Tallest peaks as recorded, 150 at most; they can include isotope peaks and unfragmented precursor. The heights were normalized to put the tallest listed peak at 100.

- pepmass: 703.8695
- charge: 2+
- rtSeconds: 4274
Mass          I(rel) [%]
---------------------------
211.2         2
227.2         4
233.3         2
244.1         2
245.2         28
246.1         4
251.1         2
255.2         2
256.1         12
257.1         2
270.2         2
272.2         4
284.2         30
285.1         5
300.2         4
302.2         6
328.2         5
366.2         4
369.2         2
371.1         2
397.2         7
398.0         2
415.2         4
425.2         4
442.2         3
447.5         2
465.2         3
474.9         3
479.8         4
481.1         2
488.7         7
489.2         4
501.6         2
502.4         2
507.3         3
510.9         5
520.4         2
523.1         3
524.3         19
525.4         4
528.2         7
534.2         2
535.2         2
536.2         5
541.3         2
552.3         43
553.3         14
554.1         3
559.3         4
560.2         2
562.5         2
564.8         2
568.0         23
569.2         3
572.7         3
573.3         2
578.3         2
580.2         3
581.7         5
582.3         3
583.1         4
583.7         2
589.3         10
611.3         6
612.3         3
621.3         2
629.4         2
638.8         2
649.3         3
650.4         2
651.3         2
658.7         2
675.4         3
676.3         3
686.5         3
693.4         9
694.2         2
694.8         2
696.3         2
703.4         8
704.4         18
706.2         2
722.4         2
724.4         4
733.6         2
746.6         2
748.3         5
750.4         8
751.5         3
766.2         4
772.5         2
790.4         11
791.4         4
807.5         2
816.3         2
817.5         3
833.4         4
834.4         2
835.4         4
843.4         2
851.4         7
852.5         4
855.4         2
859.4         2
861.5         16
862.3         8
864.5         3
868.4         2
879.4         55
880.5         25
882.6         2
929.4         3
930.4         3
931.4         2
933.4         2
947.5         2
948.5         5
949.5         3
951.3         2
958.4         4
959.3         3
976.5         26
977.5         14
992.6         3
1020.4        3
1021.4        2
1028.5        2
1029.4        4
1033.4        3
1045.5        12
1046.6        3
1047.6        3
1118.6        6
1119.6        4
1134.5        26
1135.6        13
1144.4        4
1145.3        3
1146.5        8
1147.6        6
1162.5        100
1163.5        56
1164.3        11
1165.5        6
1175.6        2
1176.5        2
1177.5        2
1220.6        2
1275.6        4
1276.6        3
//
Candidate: SVDLHPTEPWIL
Probability correct: 0.99
Modifications: none | Formula: C66H99N15O19 | Calculated monoisotopic mass: 1405.7242 Da | Explained intensity: 51% | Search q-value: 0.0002 | Residues the ladder does not order: S1-V2
Peak identities: 227.2 is y2-H2O | 245.2 is y2 | 284.2 is b3-H2O | 302.2 is b3 | 397.2 is b4-H2O | 415.2 is b4 | 524.3 is a5 | 552.3 is b5 | 553.3 is b5 13C | 649.3 is b6 | 750.4 is b7 | 751.5 is b7 13C | 855.4 is y7 | 861.5 is b8-H2O | 862.3 is b8-H2O 13C | 879.4 is b8 | 880.5 is b8 13C | 976.5 is b9 | 977.5 is b9 13C | 992.6 is y8 | 1134.5 is a10 | 1162.5 is b10 | 1163.5 is b10 13C | 1220.6 is y10 | 1275.6 is b11 | 1276.6 is b11 13C

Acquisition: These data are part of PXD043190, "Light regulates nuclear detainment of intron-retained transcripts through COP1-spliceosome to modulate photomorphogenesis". The sample was prepared from Arabidopsis thaliana. Sample details: genotype: DCS6 overexpression (YFP tag); treatment: immunoprecipitation bait DCS6 (YFP tag). Cleaved with trypsin. Run on Orbitrap Fusion, fragmented with HCD. Low-resolution MS/MS; allow 0.5 m/z on fragment masses.